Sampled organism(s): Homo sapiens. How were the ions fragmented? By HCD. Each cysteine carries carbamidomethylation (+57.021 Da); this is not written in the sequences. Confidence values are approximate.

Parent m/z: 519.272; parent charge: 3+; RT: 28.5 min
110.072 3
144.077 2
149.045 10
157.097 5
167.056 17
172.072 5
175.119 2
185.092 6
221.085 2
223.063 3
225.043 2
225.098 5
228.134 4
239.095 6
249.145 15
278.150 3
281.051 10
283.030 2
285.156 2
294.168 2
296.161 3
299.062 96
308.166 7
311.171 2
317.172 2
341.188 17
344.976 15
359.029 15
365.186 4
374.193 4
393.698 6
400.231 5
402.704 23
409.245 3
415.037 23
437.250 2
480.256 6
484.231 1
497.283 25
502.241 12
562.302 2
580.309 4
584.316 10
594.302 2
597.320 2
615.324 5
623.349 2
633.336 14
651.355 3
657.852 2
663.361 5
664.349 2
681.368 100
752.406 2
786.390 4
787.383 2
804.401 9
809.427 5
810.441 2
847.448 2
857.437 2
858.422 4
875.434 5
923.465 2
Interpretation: HSPPTLNGAPSPPQR
Estimated confidence: 0.99
Monoisotopic mass: 1554.7903 Da | Bonds covered: 9 of 14 | Protein match: Protein CBFA2T2 (CBFA2T2, O43439) | Protein's organism: Homo sapiens | Order taken from the database: H1-S2, P3-L6, P13-Q14
Marked peaks: 681.368 [y6], 497.283 [y4], 402.704 [b8++], 341.188 [y6++], 249.145 [y4++], 633.336 [b6], 502.241 [b5-H2O], 584.316 [y5], 804.401 [b8], 308.166 [b6-H2O++], 480.256 [y4-NH3], 393.698 [b8-H2O++], 185.092 [int(SP)], 225.098 [b2], 157.097 [int(SP-CO)], 400.231 [y3], 172.072 [int(NG)], 663.361 [y6-H2O], 875.434 [b9], 615.324 [b6-H2O], 809.427 [y8], 365.186 [b7-H2O++], 228.134 [int(LN)], 580.309 [int(PPTLNG)], 374.193 [b7++], 786.390 [b8-H2O], 278.150 [int(PPT-H2O)], 110.072 [imm. H], 296.161 [int(PPT)], 409.245 [int(PPTL)], 317.172 [b6++], 923.465 [y9], 752.406 [y7], 175.119 [y1], 847.448 [a9], 285.156 [int(LNG)], 144.077 [int(NG-CO)]